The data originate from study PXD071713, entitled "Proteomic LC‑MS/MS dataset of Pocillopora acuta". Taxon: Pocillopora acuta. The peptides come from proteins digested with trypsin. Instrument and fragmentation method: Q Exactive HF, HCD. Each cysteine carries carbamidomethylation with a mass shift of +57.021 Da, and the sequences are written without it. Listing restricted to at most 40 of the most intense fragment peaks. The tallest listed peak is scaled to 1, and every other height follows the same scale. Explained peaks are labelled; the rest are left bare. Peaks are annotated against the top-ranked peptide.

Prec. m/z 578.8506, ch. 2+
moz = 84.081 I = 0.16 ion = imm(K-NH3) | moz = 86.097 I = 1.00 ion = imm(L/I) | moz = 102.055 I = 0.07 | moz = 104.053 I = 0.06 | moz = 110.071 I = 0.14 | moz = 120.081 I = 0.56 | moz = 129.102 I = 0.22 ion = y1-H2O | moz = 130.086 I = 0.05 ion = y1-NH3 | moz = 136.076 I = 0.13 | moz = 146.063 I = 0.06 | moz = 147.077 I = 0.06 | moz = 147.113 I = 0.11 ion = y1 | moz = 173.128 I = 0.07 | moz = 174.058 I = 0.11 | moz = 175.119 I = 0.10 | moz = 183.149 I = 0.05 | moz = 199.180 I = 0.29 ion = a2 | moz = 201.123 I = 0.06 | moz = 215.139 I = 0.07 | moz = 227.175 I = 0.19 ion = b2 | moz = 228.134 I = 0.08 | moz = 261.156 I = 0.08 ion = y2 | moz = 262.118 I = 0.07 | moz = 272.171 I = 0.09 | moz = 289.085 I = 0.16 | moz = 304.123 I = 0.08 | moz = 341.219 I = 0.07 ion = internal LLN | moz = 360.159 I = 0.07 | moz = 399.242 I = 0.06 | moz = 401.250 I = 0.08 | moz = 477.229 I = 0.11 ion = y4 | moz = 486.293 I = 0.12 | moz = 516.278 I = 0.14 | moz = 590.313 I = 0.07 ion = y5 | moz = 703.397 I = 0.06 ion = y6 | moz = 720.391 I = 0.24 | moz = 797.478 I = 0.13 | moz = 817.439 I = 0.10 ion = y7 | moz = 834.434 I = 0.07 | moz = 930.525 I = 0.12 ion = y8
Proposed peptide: ILLNLITDNK, probability 0.99
Theoretical neutral mass: 1155.6863 Da
Precursor mass error: +0.3 ppm
Bonds covered: 7 of 9
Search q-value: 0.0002
Source protein: Annexin (pdam_00001972, A0A3M6TQ18)
Measured neutral mass: 1155.687 Da